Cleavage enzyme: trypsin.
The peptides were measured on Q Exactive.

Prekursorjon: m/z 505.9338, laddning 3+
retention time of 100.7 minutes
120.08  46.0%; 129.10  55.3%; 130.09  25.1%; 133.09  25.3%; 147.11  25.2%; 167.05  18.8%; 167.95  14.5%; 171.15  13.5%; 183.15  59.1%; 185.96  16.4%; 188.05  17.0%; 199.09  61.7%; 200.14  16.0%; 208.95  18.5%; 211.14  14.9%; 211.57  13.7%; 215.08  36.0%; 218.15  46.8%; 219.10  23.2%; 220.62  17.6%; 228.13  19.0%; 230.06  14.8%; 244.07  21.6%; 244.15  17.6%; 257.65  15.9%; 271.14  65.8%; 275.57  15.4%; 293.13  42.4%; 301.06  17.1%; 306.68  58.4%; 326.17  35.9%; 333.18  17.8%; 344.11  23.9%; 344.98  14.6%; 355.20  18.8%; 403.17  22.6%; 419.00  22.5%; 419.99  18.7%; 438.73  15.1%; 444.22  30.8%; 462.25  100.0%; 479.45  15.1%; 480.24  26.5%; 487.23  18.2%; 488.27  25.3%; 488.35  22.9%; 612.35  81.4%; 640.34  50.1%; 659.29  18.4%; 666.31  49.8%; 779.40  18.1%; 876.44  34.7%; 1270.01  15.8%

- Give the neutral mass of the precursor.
  The calculation (m/z − 1.00728) × 3 returns 1514.780 Da.

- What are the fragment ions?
  147.11  y1 +K
218.15  y2 +A
333.18  y3 +D
480.24  y4 +F
666.31  y6 +DA
779.40  y7 +I
876.44  y8 +P
438.73  y8 2+
444.22  b4
271.14  b5 2+ +P
640.34  b6 +V
129.10  y1-H2O
130.09  y1-NH3
200.14  y2-H2O
612.35  a6
326.17  internal PID
120.08  F immonium

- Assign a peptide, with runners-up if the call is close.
  GERTPVPIDAFDAK
Certainty: 99%
Alternatives: -